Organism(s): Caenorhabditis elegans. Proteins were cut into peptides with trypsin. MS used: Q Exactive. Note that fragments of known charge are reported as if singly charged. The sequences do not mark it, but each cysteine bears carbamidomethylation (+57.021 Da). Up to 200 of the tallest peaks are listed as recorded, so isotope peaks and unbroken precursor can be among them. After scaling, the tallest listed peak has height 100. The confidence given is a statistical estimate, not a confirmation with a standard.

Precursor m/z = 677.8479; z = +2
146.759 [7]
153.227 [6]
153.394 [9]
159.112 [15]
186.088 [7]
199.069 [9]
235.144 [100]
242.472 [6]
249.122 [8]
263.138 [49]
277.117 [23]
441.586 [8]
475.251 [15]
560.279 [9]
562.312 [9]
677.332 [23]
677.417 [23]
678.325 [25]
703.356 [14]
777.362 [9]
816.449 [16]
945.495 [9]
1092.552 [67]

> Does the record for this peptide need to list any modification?
No reportable modification.

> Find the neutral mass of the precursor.
1353.681 Da = 2 × (m/z − 1.00728).

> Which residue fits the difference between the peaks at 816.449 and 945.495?
Subtraction gives 129.046, which matches the residue mass of glutamate (E) (129.043).

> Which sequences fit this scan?
YVFEIEVAQEK
Certainty: confident, 99%

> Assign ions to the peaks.
- 475.251: y4
- 703.356: y6
- 816.449: y7
- 945.495: y8
- 1092.552: y9
- 263.138: b2
- 235.144: a2
- 249.122: int FE-CO
- 277.117: int FE